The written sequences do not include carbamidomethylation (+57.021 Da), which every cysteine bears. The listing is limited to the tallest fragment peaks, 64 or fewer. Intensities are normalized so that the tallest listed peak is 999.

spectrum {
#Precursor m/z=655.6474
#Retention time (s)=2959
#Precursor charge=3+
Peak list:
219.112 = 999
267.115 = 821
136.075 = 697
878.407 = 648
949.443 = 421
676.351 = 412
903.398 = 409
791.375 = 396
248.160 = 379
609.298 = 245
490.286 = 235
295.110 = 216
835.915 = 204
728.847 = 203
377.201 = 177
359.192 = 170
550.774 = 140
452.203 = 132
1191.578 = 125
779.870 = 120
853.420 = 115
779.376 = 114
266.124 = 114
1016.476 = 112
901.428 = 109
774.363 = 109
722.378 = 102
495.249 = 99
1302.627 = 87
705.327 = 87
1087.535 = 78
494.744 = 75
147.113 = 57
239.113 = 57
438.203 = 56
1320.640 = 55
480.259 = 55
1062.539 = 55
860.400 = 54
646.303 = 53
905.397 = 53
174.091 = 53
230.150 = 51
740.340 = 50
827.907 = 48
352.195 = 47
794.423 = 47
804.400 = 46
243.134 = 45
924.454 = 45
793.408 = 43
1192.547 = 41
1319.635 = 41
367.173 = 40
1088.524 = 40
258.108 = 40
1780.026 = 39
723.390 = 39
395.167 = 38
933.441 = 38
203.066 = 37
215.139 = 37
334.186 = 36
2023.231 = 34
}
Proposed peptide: YMLTHQELASDGEIETK, probability 99%
Elemental formula: C84H133N21O31S | Theoretical neutral mass: 1963.9197 Da | Explained intensity: 72% | Species: Homo sapiens | Measured neutral mass: 1963.920 Da
Labelled peaks: [(136.075, "immonium Y"), (147.113, "y(1)"), (203.066, "int(SD)"), (215.139, "int(LT)"), (230.150, "y(2)-H2O"), (239.113, "int(TH)"), (243.134, "int(EL)"), (248.160, "y(2)"), (258.108, "int(QE)"), (266.124, "int(HQ)"), (267.115, "a(2)"), (295.110, "b(2)"), (334.186, "int(LTH-H2O)"), (352.195, "int(LTH)"), (359.192, "y(3)-H2O"), (367.173, "int(THQ)"), (377.201, "y(3)"), (395.167, "int(HQE)"), (452.203, "b(7) 2+"), (480.259, "int(LTHQ)"), (490.286, "y(4)"), (646.303, "b(5)"), (676.351, "y(6)"), (728.847, "y(13) 2+"), (774.363, "b(6)"), (779.376, "y(14) 2+"), (791.375, "y(7)"), (835.915, "y(15) 2+"), (860.400, "y(8)-H2O"), (878.407, "y(8)"), (901.428, "y(16) 2+"), (903.398, "b(7)"), (949.443, "y(9)"), (1016.476, "b(8)"), (1062.539, "y(10)"), (1087.535, "b(9)"), (1191.578, "y(11)"), (1319.635, "y(12)"), (1320.640, "y(12) iso1")]

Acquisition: Material from Homo sapiens was analysed. Experimental condition: strain: K562; treatment: none (nuclear proteome); extract: nuclear extract, FASP digest; method: label-free, SAX fractionation; fraction: SAX pH 4. The digestion used trypsin. Precursors were fragmented using HCD.